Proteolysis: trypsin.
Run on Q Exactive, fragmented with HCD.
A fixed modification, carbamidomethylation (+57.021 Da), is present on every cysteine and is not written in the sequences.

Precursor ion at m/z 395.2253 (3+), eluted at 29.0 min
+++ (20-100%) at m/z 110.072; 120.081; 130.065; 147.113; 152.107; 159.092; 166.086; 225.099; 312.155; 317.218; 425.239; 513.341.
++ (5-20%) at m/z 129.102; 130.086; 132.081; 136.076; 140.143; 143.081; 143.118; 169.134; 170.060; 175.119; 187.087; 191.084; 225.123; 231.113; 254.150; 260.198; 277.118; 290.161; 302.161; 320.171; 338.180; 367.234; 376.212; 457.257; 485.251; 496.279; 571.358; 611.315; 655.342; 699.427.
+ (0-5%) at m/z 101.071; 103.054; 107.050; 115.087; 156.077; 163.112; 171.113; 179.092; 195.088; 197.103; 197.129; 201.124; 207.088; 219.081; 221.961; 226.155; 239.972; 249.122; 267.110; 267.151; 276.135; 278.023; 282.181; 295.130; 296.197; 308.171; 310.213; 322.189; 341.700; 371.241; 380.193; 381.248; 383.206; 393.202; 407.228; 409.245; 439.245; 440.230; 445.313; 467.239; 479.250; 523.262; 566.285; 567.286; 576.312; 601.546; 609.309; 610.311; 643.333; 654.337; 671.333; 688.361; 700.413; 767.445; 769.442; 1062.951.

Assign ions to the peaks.
  147.113 y1 +K
  260.198 y2 +L
  317.218 y3 +G
  513.341 y4 +K[Crotonyl]
  699.427 y5 +W
  225.099 b2 +HS
  338.180 b3 +L
  485.251 b4 +F
  671.333 b5 +W
  129.102 y1-H2O
  130.086 y1-NH3
  341.700 y5-NH3++
  207.088 b2-H2O
  320.171 b3-H2O
  467.239 b4-H2O
  197.103 a2
  457.257 a4
  643.333 a5
  143.118 int(GL-CO)
  171.113 int(GL)
  201.124 int(SL)
  226.155 int(K[Crotonyl]G-CO)
  254.150 int(K[Crotonyl]G)
  367.234 int(K[Crotonyl]GL)
  383.206 int(WK[Crotonyl])
  440.230 int(WK[Crotonyl]G)
  110.072 imm(H)
  120.081 imm(F)
  159.092 imm(W)

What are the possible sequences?
HSLFWK[Crotonyl]GLK
Probability: 0.90
Not ruled out: none close

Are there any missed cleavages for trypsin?
Zero missed sites.

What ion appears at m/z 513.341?
The ion y4 accounts for m/z 513.341: the last 4 residues (KGLK), charge 1+.

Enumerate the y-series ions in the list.
y1, y2, y3, y4 and y5.

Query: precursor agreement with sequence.
Against the calculated m/z of 395.2256, the error is -0.8 ppm.